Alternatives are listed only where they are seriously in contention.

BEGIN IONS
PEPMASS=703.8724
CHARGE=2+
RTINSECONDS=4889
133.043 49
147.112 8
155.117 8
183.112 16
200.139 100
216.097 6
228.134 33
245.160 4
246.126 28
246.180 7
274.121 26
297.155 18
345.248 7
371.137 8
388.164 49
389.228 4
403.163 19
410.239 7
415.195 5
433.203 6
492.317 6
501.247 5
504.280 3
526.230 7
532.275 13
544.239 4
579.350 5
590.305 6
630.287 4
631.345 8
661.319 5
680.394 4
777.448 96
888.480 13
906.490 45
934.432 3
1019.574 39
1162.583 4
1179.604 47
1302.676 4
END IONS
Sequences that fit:
  NLC[Carbamidomethyl]LEPTSFVVK	firm, 99%
Chemical formula: C63H103N15O19S
Monoisotopic mass: 1405.7275 Da
Precursor mass error: +1.9 ppm
Share of listed intensity explained: 87%
Protein: 33 kDa subunit of oxygen evolving system of photosystem II (AXG93_4295s1910, A0A176WD99)
Protein positions: 132-143
Protein's organism: Marchantia polymorpha
Neutral mass: 1405.730 Da
Assignments:
imm(C(cam)) 133.043
y1 147.112
a2 200.139
b2 228.134
LC[Carbamidomethyl]-CO internal 246.126
y2 246.180
LC[Carbamidomethyl] internal 274.121
y3 345.248
b3-NH3 371.137
b3 388.164
y7²⁺ 389.228
C[Carbamidomethyl]LE internal 403.163
y4 492.317
b4 501.247
PTSFV internal 532.275
y5 579.350
y10²⁺ 590.305
b5 630.287
PTSFVV internal 631.345
y6 680.394
y7 777.448
y8-H2O 888.480
y8 906.490
y9 1019.574
y10-NH3 1162.583
y10 1179.604

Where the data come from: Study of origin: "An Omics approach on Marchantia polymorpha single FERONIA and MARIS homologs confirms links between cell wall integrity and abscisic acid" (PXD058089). The sample originates from Marchantia polymorpha. Sample conditions: run type: fraction series; material: thallus with rhizoids; pooled conditions: Tak-1, Tak-2, Mpfer-1, Mpmri-1; extract: strong cation exchange fractionation; fraction: SCX fraction 6. Enzymatic digestion was performed using trypsin. The measurements used Q Exactive Plus as the mass spectrometer and HCD for fragmentation.